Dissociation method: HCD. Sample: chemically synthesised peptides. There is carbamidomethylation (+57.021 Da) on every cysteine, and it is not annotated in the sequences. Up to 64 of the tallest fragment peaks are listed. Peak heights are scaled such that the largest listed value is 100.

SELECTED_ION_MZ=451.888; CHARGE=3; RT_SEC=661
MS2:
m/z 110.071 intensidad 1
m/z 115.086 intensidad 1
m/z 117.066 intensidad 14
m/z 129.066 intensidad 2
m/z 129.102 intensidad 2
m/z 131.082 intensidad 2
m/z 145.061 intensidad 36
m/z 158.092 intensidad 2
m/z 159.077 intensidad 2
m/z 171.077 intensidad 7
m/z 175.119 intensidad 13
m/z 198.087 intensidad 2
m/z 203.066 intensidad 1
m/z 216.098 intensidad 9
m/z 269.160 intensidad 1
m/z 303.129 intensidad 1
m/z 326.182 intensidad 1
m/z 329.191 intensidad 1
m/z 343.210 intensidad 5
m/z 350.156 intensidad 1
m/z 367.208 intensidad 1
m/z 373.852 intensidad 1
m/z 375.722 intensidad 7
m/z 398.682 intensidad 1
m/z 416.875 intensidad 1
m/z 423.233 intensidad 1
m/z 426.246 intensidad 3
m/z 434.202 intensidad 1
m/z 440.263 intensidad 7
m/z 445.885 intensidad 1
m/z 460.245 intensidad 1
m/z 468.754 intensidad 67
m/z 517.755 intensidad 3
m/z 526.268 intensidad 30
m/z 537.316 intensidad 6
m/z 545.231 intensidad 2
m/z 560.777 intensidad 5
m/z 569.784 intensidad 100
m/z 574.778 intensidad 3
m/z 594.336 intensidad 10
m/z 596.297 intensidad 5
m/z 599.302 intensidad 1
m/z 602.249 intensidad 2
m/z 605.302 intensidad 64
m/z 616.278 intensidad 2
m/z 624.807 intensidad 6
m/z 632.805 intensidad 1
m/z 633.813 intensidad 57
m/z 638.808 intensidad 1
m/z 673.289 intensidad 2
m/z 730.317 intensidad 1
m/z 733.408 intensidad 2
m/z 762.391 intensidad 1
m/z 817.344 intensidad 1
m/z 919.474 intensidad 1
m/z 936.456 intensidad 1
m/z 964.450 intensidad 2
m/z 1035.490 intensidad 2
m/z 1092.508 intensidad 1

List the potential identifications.
SGASDGERGPPPAR
Assignment confidence: near certain

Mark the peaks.
117.066: a2 | 129.066: int(GA) | 131.082: int(AS-CO) | 145.061: b2 | 158.092: y1-NH3 | 159.077: int(AS) | 175.119: y1 | 198.087: b3-H2O | 203.066: int(SD) | 216.098: b3 | 269.160: y5++ | 303.129: b4 | 326.182: y3-NH3 | 343.210: y3 | 367.208: y7-NH3++ | 375.722: y7++ | 423.233: y4-NH3 | 440.263: y4 | 445.885: p-H2O+++ | 460.245: y9-NH3++ | 468.754: y9++ | 517.755: y10-NH3++ | 526.268: y10++ | 537.316: y5 | 560.777: y11-H2O++ | 569.784: y11++ | 594.336: y6 | 596.297: y12-H2O++ | 605.302: y12++ | 624.807: y13-H2O++ | 633.813: y13++ | 733.408: y7-NH3 | 817.344: b9 | 919.474: y9-NH3

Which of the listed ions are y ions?
y1, y3, y4, y5, y6, y7, y9, y10, y11, y12 and y13.

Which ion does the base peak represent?
m/z 569.784: y11++, the last 11 residues (SDGERGPPPAR), charge 2+.

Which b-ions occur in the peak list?
b2, b3, b4 and b9.

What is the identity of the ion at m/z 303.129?
The m/z 303.129 peak is b4, meaning the first 4 residues (SGAS), charge 1+.